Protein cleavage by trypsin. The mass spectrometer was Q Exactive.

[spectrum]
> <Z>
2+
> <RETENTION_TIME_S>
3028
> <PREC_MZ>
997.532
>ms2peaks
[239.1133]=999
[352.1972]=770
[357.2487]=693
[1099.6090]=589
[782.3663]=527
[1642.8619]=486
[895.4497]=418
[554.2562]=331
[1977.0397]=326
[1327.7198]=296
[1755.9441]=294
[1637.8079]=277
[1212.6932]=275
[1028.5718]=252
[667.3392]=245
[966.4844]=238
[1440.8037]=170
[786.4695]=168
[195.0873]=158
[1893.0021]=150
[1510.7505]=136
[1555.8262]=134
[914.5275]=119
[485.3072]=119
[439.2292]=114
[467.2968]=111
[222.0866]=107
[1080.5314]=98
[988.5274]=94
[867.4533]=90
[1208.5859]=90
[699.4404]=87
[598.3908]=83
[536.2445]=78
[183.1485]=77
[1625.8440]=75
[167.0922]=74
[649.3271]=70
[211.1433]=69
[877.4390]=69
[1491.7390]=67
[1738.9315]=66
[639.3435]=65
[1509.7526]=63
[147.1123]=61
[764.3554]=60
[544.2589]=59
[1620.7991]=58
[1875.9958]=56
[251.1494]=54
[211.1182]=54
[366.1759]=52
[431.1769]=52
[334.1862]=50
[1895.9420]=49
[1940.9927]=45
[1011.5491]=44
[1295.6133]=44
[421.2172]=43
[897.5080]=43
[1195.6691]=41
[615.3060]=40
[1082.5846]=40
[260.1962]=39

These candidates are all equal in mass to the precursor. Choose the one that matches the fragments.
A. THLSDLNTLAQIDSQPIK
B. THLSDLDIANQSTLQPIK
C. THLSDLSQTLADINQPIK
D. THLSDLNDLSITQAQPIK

Answer: B, THLSDLDIANQSTLQPIK. A count of matched b and y ions gives 17 for A, 30 for B, 17 for C and 17 for D.

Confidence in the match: 0.99
Peak annotations: 239.1133 [b2+], 352.1972 [b3+], 357.2487 [y3+], 1099.6090 [y10+], 782.3663 [b7+], 1642.8619 [y15+], 895.4497 [b8+], 554.2562 [b5+], 1327.7198 [y12+], 1755.9441 [y16+], 1637.8079 [b15+], 1212.6932 [y11+], 1028.5718 [y9+], 667.3392 [b6+], 966.4844 [b9+], 1440.8037 [y13+], 786.4695 [y7+], 1893.0021 [y17+], 1555.8262 [y14+], 914.5275 [y8+], 485.3072 [y4+], 439.2292 [b4+], 467.2968 [y4-H2O+], 1080.5314 [b10+], 988.5274 [p-H2O++], 867.4533 [a8+], 1208.5859 [b11+], 699.4404 [y6+], 598.3908 [y5+], 536.2445 [b5-H2O+], 183.1485 [int. PI-CO], 1625.8440 [y15-NH3+], 649.3271 [b6-H2O+], 211.1433 [int. PI], 877.4390 [b8-H2O+], 1491.7390 [b14-H2O+], 1738.9315 [y16-NH3+], 639.3435 [a6+], 1509.7526 [b14+], 147.1123 [y1+], 764.3554 [b7-H2O+], 251.1494 [int. HL], 211.1182 [a2+], 431.1769 [int. SDLD], 334.1862 [b3-H2O+], 1011.5491 [y9-NH3+], 1295.6133 [b12+], 421.2172 [b4-H2O+], 897.5080 [y8-NH3+], 1195.6691 [y11-NH3+], 1082.5846 [y10-NH3+], 260.1962 [y2+]